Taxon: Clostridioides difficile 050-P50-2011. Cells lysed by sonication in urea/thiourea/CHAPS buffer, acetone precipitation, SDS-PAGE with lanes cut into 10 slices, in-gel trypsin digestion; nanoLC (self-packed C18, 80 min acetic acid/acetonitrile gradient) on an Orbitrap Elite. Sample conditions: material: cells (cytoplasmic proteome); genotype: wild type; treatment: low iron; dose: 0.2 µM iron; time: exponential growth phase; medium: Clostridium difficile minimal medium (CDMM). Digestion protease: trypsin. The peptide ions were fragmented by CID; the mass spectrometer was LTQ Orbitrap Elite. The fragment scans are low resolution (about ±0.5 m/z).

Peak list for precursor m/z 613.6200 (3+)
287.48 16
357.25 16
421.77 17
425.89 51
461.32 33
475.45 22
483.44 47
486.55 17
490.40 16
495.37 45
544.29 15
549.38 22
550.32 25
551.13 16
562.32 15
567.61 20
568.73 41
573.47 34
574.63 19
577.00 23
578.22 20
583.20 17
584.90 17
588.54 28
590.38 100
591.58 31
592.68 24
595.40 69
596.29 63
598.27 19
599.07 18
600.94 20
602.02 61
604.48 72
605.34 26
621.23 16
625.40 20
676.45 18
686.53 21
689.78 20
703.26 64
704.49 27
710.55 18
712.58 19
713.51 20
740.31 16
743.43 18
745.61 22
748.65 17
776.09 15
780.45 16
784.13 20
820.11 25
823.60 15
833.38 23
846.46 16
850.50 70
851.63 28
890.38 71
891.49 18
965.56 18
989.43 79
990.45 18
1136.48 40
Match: TGNFEDPEVFLEEGQK (near certain, 99%)
Mods: none
Theoretical neutral mass: 1837.8370 Da
Source protein: Pyruvate kinase (pyk, A0AB74R186)
Labelled peaks:
287.48 16 none
357.25 16 none
421.77 17 none
425.89 51 y7^2+
461.32 33 y4
475.45 22 y8^2+
483.44 47 none
486.55 17 none
490.40 16 none
495.37 45 b9^2+
544.29 15 none
549.38 22 b5
550.32 25 none
551.13 16 none
562.32 15 none
567.61 20 none
568.73 41 b10^2+
573.47 34 none
574.63 19 none
577.00 23 none
578.22 20 none
583.20 17 none
584.90 17 none
588.54 28 y10^2+
590.38 100 y5
591.58 31 y5 isotope
592.68 24 none
595.40 69 none
596.29 63 none
598.27 19 none
599.07 18 none
600.94 20 none
602.02 61 none
604.48 72 none
605.34 26 none
621.23 16 none
625.40 20 b11^2+
676.45 18 none
686.53 21 none
689.78 20 b12^2+
703.26 64 y6
704.49 27 none
710.55 18 y12^2+
712.58 19 none
713.51 20 none
740.31 16 none
743.43 18 none
745.61 22 none
748.65 17 none
776.09 15 none
780.45 16 none
784.13 20 y13^2+
820.11 25 none
823.60 15 none
833.38 23 y7-NH3
846.46 16 none
850.50 70 y7
851.63 28 y7 isotope
890.38 71 b8
891.49 18 b8 isotope
965.56 18 none
989.43 79 b9
990.45 18 b9 isotope
1136.48 40 b10